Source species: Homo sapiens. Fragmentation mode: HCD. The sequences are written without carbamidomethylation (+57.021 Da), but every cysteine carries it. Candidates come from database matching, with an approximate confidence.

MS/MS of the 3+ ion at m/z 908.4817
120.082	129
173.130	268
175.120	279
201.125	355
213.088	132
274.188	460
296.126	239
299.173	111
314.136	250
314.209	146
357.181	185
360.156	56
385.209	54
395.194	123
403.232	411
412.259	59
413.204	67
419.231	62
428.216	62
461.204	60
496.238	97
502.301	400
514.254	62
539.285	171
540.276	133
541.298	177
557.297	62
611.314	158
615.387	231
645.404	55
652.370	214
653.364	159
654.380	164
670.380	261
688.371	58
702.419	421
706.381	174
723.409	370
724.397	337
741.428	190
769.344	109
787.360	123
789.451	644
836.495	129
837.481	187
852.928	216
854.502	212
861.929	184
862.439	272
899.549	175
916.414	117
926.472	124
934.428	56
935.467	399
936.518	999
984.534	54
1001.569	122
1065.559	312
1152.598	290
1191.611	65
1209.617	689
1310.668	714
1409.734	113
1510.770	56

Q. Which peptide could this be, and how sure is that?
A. SIIENLAIFPDTVTGSEFSSLVEVR, 99%

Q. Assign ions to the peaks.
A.
y8 936.518
y12 1310.668
y11 1209.617
y7 789.451
y2 274.188
y6 702.419
y3 403.232
y4 502.301
y17^2 935.467
b7-H2O 723.409
b2 201.125
b7-NH3 724.397
y9 1065.559
y10 1152.598
y1 175.120
a2 173.130
b6 670.380
int PDT 314.136
int PDT-H2O 296.126
y5 615.387
y16-H2O^2 852.928
b6-H2O 652.370
b8 854.502
b8-NH3 837.481
int IEN 357.181
y16^2 861.929
b5-H2O 539.285
b3 314.209
b5-NH3 540.276
int PD 213.088
b8-H2O 836.495
F immonium 120.082
y17-H2O^2 926.472
b9 1001.569
y13 1409.734
int NLA 299.173
int PDTV 413.204
y11-H2O 1191.611
int ENLA 428.216
int PDTVT 514.254
b5 557.297
int FPDT 461.204
int NLAI 412.259
int FPD 360.156
y14 1510.770
b9-NH3 984.534

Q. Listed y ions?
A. y1, y2, y3, y4, y5, y6, y7, y8, y9, y10, y11, y12, y13, y14, y16 and y17.

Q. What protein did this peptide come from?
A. Ephrin type-A receptor 7 (EPHA7, Q15375), residues 207 to 231.

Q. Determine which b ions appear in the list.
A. b2, b3, b5, b6, b8 and b9.